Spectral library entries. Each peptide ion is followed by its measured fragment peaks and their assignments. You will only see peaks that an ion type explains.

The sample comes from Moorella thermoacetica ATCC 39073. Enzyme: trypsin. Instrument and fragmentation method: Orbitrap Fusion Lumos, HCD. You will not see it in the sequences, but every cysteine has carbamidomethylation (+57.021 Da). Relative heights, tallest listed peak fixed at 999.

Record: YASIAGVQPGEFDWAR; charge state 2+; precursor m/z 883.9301
(136.076,185) [immonium Y]
(155.082,33) [int. PG]
(159.077,15) [int. AS]
(173.129,73) [int. SI-CO]
(175.119,144) [y1]
(185.129,20) [int. IA]
(187.071,22) [int. GE]
(200.138,15) [int. VQ-CO]
(201.124,57) [int. SI]
(207.113,126) [a2]
(228.134,78) [int. VQ]
(235.108,209) [b2]
(242.150,21) [int. IAG]
(246.155,29) [y2]
(254.151,74) [int. ASI-H2O]
(272.161,40) [int. ASI]
(277.119,21) [int. EF]
(284.126,21) [int. PGE]
(285.156,25) [int. GVQ]
(304.129,256) [b3-H2O]
(322.140,181) [b3]
(329.181,21) [int. SIAG]
(334.139,17) [int. GEF]
(343.199,49) [int. ASIA]
(356.194,23) [int. AGVQ]
(417.216,57) [b4-H2O]
(431.193,15) [int. PGEF]
(432.237,322) [y3]
(488.251,18) [b5-H2O]
(545.269,26) [b6-H2O]
(546.220,59) [int. PGEFD]
(547.265,24) [y4]
(563.285,20) [b6]
(694.332,108) [y5]
(823.368,22) [y6]
(880.391,96) [y7]
(959.447,22) [y8-H2O]
(960.421,32) [y8-NH3]
(977.448,999) [y8]
(1087.495,98) [y9-H2O]
(1088.477,233) [y9-NH3]
(1105.506,276) [y9]
(1204.581,110) [y10]
(1244.582,31) [y11-NH3]
(1261.597,582) [y11]
(1315.609,20) [y12-NH3]
(1332.635,477) [y12]
(1445.720,34) [y13]
(1532.758,56) [y14]
Estimated probability: 0.99

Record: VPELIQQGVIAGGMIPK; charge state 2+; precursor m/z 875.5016
(129.103,143) [y1-H2O]
(130.087,42) [y1-NH3]
(147.113,122) [y1]
(169.133,149) [a2]
(183.149,42) [int. IP-CO]
(197.128,198) [b2]
(199.108,52) [int. PE-CO]
(211.144,53) [int. IP]
(215.140,38) [int. EL-CO]
(226.155,182) [y2-H2O]
(227.103,390) [int. PE]
(242.150,66) [int. IQ]
(243.134,55) [int. EL]
(244.166,999) [y2]
(257.125,46) [int. QQ]
(285.156,57) [int. QGV]
(317.127,53) [int. AGGM]
(326.171,372) [b3]
(340.187,636) [int. PEL]
(357.252,69) [y3]
(398.241,37) [int. QGVI]
(411.261,211) [a4]
(413.213,49) [int. QQGV]
(439.256,385) [b4]
(453.271,238) [int. PELI]
(524.346,154) [a5]
(552.339,156) [b5]
(581.332,102) [int. PELIQ]
(602.333,143) [y6]
(673.372,212) [y7]
(680.397,120) [b6]
(709.392,92) [int. PELIQQ]
(786.457,166) [y8]
(808.463,75) [b7]
(825.964,69) [y16^2+]
(848.446,43) [b8-NH3]
(865.477,182) [b8]
(942.546,297) [y10]
(964.546,246) [b9]
(1053.576,102) [y11-NH3]
(1070.605,211) [y11]
(1077.633,81) [b10]
(1148.667,40) [b11]
(1181.641,212) [y12-NH3]
(1198.665,290) [y12]
(1262.724,72) [b13]
(1311.745,218) [y13]
(1424.845,72) [y14]
(1553.867,78) [y15]
Estimated probability: 0.99